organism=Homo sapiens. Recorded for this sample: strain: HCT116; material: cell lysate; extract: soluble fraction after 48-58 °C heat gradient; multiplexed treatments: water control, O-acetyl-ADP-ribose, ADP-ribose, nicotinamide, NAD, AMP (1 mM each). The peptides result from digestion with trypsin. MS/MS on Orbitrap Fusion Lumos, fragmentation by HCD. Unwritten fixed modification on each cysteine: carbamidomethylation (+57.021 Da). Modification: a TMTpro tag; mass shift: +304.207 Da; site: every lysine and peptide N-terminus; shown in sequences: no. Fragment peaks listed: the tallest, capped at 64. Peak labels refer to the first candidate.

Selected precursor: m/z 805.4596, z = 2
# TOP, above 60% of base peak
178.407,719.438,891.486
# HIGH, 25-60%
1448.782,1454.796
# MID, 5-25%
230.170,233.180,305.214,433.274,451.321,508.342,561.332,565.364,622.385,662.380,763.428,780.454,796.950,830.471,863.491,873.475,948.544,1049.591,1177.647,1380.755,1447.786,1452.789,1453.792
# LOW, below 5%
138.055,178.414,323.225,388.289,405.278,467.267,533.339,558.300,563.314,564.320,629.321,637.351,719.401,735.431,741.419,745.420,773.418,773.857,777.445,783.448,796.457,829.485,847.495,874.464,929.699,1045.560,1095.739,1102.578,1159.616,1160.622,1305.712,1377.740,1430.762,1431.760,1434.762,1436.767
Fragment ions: 451.321: y1 +K | 508.342: y2 +G | 565.364: y3 +G | 622.385: y4 +G | 719.438: y5 +P | 847.495: y6 +Q | 948.544: y7 +T | 1049.591: y8 +T | 1177.647: y9 +Q | 433.274: b1 +Q | 561.332: b2 +Q | 662.380: b3 +T | 763.428: b4 +T | 891.486: b5 +Q | 1045.560: b7 +PG | 1102.578: b8 +G | 830.471: y6-NH3 | 1160.622: y9-NH3 | 745.420: b4-H2O | 873.475: b5-H2O | 874.464: b5-NH3 | 405.278: a1 | 533.339: a2 | 735.431: a4 | 863.491: a5 | 796.457: parent-H2O^2+ | 796.950: parent-NH3^2+ | 305.214: intact tag
Suggested sequence: QQTTQPGGGK (99%)
Mods: only the fixed ones
Formula: C56[13C]14H118N16[15N]4O22
Calculated monoisotopic mass: 1608.9081 Da
Mass error: -2.1 ppm
Share of listed intensity explained: 56%
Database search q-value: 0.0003
Protein match: THUMP domain-containing protein 1 (THUMPD1, Q9NXG2)
Position in protein: 6-15
Organism: Homo sapiens
Stretches of unproven order: none